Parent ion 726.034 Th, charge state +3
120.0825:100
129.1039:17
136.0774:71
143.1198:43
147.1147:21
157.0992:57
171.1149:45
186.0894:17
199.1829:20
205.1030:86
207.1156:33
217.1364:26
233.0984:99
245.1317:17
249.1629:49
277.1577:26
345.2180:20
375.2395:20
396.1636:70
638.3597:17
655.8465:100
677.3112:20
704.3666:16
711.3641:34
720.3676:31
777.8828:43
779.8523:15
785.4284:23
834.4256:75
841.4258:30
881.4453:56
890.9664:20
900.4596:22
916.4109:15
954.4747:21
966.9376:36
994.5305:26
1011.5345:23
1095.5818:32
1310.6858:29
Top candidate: TMYILDEPTTGLHVDDISR, very strong, 99%
PTMs: none
Chemical formula: C94H150N24O33S
Theoretical neutral mass: 2175.0518 Da
Intensity explained: 60%
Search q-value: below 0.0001
Observed mass: 2175.080 Da
Ions assigned: 655.8465: y12^2 | 233.0984: b2 | 205.1030: a2 | 834.4256: y15^2 | 136.0774: imm(Y) | 396.1636: b3 | 249.1629: YI-28 internal | 171.1149: GL internal | 143.1198: GL-28 internal | 777.8828: y14^2 | 711.3641: y13-18^2 | 720.3676: y13^2 | 841.4258: y7 | 1310.6858: y12 | 277.1577: YI internal | 1011.5345: y9 | 890.9664: y16^2 | 375.2395: y3 | 704.3666: y6

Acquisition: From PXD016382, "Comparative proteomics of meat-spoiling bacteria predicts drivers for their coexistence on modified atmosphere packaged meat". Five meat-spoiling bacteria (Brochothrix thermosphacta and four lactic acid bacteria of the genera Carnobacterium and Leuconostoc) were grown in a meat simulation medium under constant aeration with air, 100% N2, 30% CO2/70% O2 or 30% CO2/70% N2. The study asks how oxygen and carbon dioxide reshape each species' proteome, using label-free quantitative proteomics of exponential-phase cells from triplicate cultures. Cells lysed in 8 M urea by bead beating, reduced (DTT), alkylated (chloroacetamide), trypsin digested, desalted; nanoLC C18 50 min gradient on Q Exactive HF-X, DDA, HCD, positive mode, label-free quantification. Sample conditions: material: bacterial cells; medium: meat simulation medium; time: exponential growth phase. Protein digestion was performed with trypsin. Instrument and fragmentation method: Q Exactive HF-X, HCD.